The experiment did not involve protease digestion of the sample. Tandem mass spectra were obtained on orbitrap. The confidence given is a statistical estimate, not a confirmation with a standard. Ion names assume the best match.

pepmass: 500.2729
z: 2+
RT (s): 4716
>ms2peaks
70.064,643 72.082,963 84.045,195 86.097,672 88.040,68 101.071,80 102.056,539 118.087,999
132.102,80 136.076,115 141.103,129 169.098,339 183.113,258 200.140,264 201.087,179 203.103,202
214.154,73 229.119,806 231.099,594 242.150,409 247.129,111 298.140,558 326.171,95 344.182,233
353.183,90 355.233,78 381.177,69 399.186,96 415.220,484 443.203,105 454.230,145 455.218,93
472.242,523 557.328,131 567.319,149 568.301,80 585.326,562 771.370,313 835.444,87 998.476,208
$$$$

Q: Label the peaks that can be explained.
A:
m/z 70.06: Imm-P
m/z 72.08: Imm-V
m/z 84.05: Imm-E-H2O
m/z 86.10: Imm-L/I
m/z 101.07: Imm-Q
m/z 102.06: Imm-E
m/z 118.09: y1
m/z 141.10: PA-CO internal
m/z 169.10: PA internal
m/z 201.09: AE internal
m/z 203.10: a2
m/z 214.15: IQ-CO internal
m/z 229.12: y2-H2O
m/z 231.10: b2
m/z 242.15: IQ internal
m/z 247.13: y2
m/z 298.14: PAE internal
m/z 326.17: b3-H2O
m/z 344.18: b3
m/z 355.23: IQL internal
m/z 415.22: y4
m/z 454.23: b4-H2O
m/z 455.22: b4-NH3
m/z 472.24: b4
m/z 557.33: a5
m/z 567.32: b5-H2O
m/z 568.30: b5-NH3
m/z 585.33: b5

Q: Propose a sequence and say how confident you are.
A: TEIQLPAEV
Match confidence: very strong
Lower-ranked matches: none in contention